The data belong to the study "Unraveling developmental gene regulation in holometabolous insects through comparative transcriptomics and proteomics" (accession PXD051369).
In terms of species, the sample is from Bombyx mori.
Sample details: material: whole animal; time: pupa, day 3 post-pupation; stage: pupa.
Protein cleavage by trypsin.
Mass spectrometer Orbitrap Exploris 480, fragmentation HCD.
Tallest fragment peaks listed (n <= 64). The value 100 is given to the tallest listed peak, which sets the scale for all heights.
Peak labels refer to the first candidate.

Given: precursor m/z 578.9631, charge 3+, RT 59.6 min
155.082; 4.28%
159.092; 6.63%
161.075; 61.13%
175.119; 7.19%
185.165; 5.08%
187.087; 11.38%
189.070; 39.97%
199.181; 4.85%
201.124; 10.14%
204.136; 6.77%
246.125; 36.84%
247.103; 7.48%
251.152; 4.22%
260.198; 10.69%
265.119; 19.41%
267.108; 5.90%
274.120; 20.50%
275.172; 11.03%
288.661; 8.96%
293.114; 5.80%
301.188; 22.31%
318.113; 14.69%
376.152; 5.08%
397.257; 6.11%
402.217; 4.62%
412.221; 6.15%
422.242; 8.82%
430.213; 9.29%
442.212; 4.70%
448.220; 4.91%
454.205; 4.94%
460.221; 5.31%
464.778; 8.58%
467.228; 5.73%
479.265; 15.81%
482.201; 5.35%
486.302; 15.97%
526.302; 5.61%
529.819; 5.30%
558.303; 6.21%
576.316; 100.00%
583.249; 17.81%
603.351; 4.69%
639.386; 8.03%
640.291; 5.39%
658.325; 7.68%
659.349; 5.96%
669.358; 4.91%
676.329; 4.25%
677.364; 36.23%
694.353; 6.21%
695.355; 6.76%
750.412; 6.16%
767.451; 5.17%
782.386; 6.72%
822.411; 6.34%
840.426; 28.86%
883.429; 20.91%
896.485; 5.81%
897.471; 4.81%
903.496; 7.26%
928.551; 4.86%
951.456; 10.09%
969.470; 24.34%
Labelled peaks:
260.198: y2
265.119: a2
293.114: b2
397.257: y3
460.221: b4-H2O
526.302: y4
639.386: y5
658.325: b6-H2O
676.329: b6
750.412: y6-NH3
767.451: y6
896.485: y7
Proposed peptides:
  EYKGPTYEQLEHLK (confidence 0.90)
Molecular formula: C79H119N19O25; Monoisotopic mass: 1733.8625 Da; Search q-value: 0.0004; Protein: Alanine--glyoxylate aminotransferase 2, mitochondrial (A0A8R1WNI7); Residues: 29-42; Taxon: Bombyx mori; Observed mass: 1733.867 Da
Probable second peptide in the scan: GMEYTPGFGAK, charge 2, m/z 579.27; its peaks: b2 189.070, y3 275.172, b3 318.113, y4 422.242, y5 479.265, y6 576.316, y7 677.364, y8 840.426, y9 969.470